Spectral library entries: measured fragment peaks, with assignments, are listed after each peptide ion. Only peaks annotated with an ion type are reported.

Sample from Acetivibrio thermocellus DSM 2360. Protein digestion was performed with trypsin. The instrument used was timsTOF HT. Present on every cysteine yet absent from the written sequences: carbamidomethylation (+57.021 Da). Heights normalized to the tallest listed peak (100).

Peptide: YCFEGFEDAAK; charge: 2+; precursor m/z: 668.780
[
296.105 ... 21 (a2),
324.101 ... 32 (b2),
392.146 ... 11 (int. FED),
404.215 ... 16 (y4),
437.146 ... 13 (int. CFE),
471.171 ... 15 (b3),
533.254 ... 15 (y5),
587.247 ... 26 (y10^2),
680.317 ... 22 (y6),
737.344 ... 100 (y7),
848.374 ... 10 (y8-18),
866.394 ... 64 (y8),
1013.458 ... 67 (y9)
]
Confidence: very high, 99%

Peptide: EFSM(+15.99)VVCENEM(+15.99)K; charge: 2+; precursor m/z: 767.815
[
249.123 ... 17 (a2),
294.149 ... 9 (y2),
334.140 ... 12 (int. SM(+15.99)V),
364.155 ... 24 (b3),
493.173 ... 59 (b4-18),
511.185 ... 22 (b4),
537.232 ... 24 (y4),
592.242 ... 42 (b5-18),
610.250 ... 18 (b5),
629.762 ... 12 (y10^2),
666.272 ... 11 (y5),
691.316 ... 15 (b6-18),
703.282 ... 14 (y11^2),
735.816 ... 21 (parent-64^2),
758.804 ... 27 (parent-18^2),
808.294 ... 12 (y6-18),
826.308 ... 100 (y6),
925.376 ... 51 (y7),
1024.440 ... 9 (y8),
1025.444 ... 10 (y8 iso1),
1026.451 ... 13 (y8 iso2)
]
Confidence: very high, 99%